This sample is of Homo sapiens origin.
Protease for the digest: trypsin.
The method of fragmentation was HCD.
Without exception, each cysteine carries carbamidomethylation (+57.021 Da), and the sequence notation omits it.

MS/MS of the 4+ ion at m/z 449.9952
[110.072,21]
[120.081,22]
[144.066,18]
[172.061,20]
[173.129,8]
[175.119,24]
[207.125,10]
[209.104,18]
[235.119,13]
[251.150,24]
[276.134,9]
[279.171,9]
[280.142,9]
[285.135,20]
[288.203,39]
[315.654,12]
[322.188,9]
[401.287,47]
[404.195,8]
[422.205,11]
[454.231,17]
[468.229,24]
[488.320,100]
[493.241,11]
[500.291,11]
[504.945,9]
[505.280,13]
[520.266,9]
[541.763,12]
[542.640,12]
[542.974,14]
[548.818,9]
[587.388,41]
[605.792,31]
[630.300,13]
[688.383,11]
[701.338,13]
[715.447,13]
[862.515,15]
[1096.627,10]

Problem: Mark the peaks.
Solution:
175.119  y1 +R
288.203  y2 +L
401.287  y3 +L
488.320  y4 +S
587.388  y5 +V
715.447  y6 +Q
862.515  y7 +F
500.291  y8++ +H
1096.627  y9 +P
548.818  y9++
688.383  y12++ +AHA
504.945  y13+++ +H
542.640  y14+++ +L
172.061  b1 +[Acetyl]-E
422.205  b3 +LH
493.241  b4 +A
630.300  b5 +H
315.654  b5++
701.338  b6 +A
468.229  b8++ +PH
541.763  b9++ +F
605.792  b10++ +Q
404.195  b10+++
144.066  a1
207.125  int. PH-CO
209.104  int. HA
235.119  int. PH
251.150  int. LH
276.134  int. FQ
280.142  int. AHA
285.135  int. HF
322.188  int. LHA
110.072  imm(H)
120.081  imm(F)
505.280  y13+++ isotope
542.974  y14+++ isotope

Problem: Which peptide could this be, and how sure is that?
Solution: [Acetyl]-ELHAHAPHFQVSLLR
Confidence: high, 99%

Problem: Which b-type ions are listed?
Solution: b1, b3, b4, b5, b6, b8, b9 and b10.

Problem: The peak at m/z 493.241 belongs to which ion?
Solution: The peak at m/z 493.241 is the ion b4, which here means the first 4 residues (ELHA), charge 1+.

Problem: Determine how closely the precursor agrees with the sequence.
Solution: The deviation from the calculated m/z of 449.9943 is +1.9 ppm.

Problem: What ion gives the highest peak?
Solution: Ion y4 is the peak at m/z 488.320: the last 4 residues (SLLR), charge 1+.